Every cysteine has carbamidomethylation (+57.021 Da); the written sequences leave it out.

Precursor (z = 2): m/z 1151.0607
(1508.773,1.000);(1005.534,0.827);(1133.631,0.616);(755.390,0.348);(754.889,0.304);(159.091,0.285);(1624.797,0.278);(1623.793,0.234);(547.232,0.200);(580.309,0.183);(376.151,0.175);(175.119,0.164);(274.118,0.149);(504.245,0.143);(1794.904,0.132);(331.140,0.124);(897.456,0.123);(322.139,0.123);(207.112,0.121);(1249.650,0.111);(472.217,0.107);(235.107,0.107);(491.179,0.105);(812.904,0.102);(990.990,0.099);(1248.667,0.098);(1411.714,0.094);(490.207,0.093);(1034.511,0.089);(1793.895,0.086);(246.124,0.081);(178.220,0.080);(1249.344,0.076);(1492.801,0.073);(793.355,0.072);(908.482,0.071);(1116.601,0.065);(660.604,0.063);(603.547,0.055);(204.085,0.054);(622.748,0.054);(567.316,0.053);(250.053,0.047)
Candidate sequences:
1. SFSWGIDPYDKPNTIYIER (0.99)
Chemical formula: C107H153N25O32
Precursor error: -2.0 ppm
Matched intensity: 88%
Protein match: Sortilin-related receptor (SORL1, Q92673)
Precursor neutral mass: 2300.107 Da
Residues the ladder does not order: S1-F2, G5-I6, N13-I15, Y16-E18
Assignments: 175.12 = y1 +R | 580.31 = y4 +YIE | 908.48 = y7 +NTI | 1005.53 = y8 +P | 1133.63 = y9 +K | 567.32 = y9^2 | 1248.67 = y10 +D | 1411.71 = y11 +Y | 1508.77 = y12 +P | 754.89 = y12^2 | 1623.79 = y13 +D | 1793.90 = y15 +GI | 897.46 = y15^2 | 235.11 = b2 +SF | 322.14 = b3 +S | 793.36 = b7 | 1116.60 = y9-NH3 | 490.21 = b4-H2O | 547.23 = b5-H2O | 207.11 = a2 | 246.12 = int SW-CO | 274.12 = int SW | 331.14 = int SWG | 376.15 = int DPY | 472.22 = int WGID | 491.18 = int DPYD | 504.25 = int PYDK | 159.09 = W immonium | 755.39 = y12^2 isotope | 1624.80 = y13 isotope | 1794.90 = y15 isotope

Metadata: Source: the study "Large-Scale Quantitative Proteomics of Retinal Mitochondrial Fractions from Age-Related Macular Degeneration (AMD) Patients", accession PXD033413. In terms of species, the sample is from Homo sapiens. The sample: material: retinal pigment epithelium, organelle-enriched fraction; clinical group: early AMD (Minnesota Grading System stage 2). The sample was digested using trypsin. Data acquired on Orbitrap Fusion Lumos.